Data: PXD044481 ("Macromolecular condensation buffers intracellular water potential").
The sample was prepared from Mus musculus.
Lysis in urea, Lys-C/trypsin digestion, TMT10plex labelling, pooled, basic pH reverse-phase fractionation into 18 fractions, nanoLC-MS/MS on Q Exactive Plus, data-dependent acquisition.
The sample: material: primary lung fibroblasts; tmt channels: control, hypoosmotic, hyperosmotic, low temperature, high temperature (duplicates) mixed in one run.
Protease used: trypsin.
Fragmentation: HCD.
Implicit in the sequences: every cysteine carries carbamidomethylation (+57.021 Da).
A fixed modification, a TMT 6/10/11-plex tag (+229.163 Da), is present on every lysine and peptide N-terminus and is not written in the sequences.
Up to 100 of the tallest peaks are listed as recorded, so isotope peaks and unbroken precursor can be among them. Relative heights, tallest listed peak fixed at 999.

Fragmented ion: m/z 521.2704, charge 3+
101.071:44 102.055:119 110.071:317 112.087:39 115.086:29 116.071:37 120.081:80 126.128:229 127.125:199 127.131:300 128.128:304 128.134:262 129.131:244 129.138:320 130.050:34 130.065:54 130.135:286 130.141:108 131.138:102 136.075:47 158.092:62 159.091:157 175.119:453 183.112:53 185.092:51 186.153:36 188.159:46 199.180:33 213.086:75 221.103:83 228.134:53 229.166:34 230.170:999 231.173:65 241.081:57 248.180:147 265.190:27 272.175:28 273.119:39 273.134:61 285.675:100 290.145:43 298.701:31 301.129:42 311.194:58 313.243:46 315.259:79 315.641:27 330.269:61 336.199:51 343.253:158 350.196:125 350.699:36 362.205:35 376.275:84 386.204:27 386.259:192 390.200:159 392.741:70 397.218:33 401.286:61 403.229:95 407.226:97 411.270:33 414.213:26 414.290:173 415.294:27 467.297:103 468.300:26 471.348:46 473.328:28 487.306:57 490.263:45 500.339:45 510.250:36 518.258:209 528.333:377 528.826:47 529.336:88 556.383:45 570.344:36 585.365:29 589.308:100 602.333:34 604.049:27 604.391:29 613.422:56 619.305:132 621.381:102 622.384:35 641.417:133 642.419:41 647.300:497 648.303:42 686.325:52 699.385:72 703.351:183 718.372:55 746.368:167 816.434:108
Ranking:
#1 CQEVINWLDR (prob. 99%)
Formula: C65[13C]4H109N18[15N]O20S | Explained intensity: 59% | Bonds covered: 9 of 9 | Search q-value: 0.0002 | Precursor neutral mass: 1560.789 Da
Ions assigned: y1 at 175.119 | y2 at 290.145 | y3 at 403.229 | y4 at 589.308 | y5 at 703.351 | y6 at 816.434 | b1 at 390.200 | b2 at 518.258 | b3 at 647.300 | b4 at 746.368 | y1-NH3 at 158.092 | y2-NH3 at 273.119 | y3-NH3 at 386.204 | y5-NH3 at 686.325 | a1 at 362.205 | a2 at 490.263 | a3 at 619.305 | a4 at 718.372 | int. INW at 414.213 | imm Q at 101.071 | imm E at 102.055 | imm R-NH3 at 112.087 | imm W at 159.091 | whole tag at 230.170 | reporter at 126.128 | reporter at 127.125 | reporter at 127.131 | reporter at 128.128 | reporter at 128.134 | reporter at 129.131 | reporter at 129.138 | reporter at 130.135 | reporter at 130.141 | reporter at 131.138 | whole tag isotope at 231.173 | b3 isotope at 648.303